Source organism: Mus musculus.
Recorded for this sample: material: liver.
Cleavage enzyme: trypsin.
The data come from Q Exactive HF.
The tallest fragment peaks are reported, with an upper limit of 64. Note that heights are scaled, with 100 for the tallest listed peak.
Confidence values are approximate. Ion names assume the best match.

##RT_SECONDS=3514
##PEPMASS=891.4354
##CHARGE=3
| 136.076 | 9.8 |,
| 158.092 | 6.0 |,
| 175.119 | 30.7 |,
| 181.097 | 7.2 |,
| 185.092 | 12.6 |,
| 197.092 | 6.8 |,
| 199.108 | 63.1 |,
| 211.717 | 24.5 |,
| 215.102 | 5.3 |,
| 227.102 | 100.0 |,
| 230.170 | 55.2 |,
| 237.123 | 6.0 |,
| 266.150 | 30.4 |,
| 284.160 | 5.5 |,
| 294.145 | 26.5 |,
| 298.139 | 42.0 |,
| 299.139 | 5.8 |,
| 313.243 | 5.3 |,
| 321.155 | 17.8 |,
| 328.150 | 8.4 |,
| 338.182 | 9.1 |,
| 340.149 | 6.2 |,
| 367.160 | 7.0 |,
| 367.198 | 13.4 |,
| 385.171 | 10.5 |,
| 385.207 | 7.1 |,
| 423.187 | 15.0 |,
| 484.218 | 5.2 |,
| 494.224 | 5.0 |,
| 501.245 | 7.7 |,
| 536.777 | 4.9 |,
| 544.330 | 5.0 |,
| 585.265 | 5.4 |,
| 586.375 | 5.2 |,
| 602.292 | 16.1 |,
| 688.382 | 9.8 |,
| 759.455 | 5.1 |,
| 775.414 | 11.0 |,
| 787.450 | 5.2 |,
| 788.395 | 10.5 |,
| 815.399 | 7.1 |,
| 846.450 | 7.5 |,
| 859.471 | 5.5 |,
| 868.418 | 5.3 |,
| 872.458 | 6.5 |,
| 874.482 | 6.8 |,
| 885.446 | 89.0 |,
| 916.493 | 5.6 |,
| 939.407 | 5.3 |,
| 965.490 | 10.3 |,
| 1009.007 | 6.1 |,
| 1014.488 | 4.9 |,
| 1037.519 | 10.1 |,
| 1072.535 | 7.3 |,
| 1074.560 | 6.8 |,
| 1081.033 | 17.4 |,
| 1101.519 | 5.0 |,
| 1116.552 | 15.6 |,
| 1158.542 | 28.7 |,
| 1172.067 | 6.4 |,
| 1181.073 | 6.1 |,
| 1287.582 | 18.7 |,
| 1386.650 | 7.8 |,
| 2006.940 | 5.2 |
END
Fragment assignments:
y1 +R	175.119
y2 +Y	338.182
y3 +Y	501.245
y4 +T	602.292
y6 +SV	788.395
y7 +P	885.446
y8 +E	1014.488
y9 +S	1101.519
y10 +G	1158.542
y11 +E	1287.582
y12 +V	1386.650
y13(2+) +K[TMT6plex]	872.458
y15(2+) +GE	965.490
y16(2+) +S	1009.007
y17(2+) +G	1037.519
y18(2+) +S	1081.033
y19(2+) +A	1116.552
y20(2+) +E	1181.073
b2 +[Acetyl]-AT	215.102
y1-NH3	158.092
y2-NH3	321.155
y3-NH3	484.218
y4-NH3	585.265
y7-NH3	868.418
y20-H2O(2+)	1172.067
b2-H2O	197.092
b3-H2O	294.145
b4-H2O	423.187
b5-H2O	494.224
a3	284.160
internal TP-H2O	181.097
internal PS	185.092
internal TP	199.108
internal PE	227.102
internal PEA	298.139
internal TPE	328.150
internal PEAS	385.171
internal PSVT	385.207
internal GEK[TMT6plex]	544.330
internal EK[TMT6plex]V	586.375
Imm-Y	136.076
intact tag	230.170
Assignment: [Acetyl]-ATPEASGSGEK[TMT6plex]VEGSEPSVTYYR
Estimated confidence: 99%
Elemental formula: C112[13C]4H179N28[15N]O43 | Calculated monoisotopic mass: 2671.2816 Da | Precursor error: +1.0 ppm | Intensity explained: 79% | Cleavages seen: 19 of 22 | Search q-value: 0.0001 | Organism: Mus musculus | Precursor neutral mass: 2671.284 Da | Stretches of unproven order: A1-T2, G9-E10, S18-V19